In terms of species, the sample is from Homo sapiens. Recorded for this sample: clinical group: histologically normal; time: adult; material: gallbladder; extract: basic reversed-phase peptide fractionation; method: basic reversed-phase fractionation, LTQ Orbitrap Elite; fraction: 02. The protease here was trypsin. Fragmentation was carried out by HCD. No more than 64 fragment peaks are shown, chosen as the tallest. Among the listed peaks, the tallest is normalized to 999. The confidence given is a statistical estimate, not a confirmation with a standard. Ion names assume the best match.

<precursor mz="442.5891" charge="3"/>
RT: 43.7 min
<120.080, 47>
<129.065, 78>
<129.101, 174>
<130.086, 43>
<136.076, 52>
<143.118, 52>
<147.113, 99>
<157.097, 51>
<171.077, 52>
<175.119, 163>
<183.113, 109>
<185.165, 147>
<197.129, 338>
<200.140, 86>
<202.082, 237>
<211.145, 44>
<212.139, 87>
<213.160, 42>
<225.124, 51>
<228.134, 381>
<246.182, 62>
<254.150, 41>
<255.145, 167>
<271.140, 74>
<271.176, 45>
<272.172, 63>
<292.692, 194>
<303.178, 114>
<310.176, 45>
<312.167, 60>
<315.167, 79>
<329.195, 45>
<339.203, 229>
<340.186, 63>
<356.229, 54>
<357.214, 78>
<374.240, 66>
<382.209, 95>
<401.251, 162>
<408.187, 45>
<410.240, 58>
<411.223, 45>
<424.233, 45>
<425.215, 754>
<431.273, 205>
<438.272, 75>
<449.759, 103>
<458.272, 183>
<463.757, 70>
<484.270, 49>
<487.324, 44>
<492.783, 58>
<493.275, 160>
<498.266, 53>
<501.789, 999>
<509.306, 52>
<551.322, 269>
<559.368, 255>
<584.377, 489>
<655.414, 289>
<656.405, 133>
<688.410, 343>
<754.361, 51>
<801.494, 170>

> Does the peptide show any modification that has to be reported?
Yes. Modification list: cyclisation to pyroglutamate on the N-terminus.

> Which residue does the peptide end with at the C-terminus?
It is arginine (R).

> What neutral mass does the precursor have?
1324.745 Da, found by subtracting 1.00728 from the m/z and multiplying the difference by 3.

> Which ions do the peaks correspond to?
  175.119 y1 +R
  303.178 y2 +Q
  431.273 y3 +K
  559.368 y4 +K
  688.410 y5 +E
  801.494 y6 +L
  401.251 y6^2+
  458.272 y7^2+ +N
  501.789 y8^2+ +S
  551.322 y9^2+ +V
  225.124 b2 +[Gln->pyro-Glu]-QL
  411.223 b4 +VS
  449.759 y7-17^2+
  492.783 y8-18^2+
  493.275 y8-17^2+
  197.129 a2
  315.167 internal-SNL

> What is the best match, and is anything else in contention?
  [Gln->pyro-Glu]-QLVSNLEKKQR	secure

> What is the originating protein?
Myosin-11 (MYH11, P35749), residues 1441 to 1451.

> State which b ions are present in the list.
b2 and b4.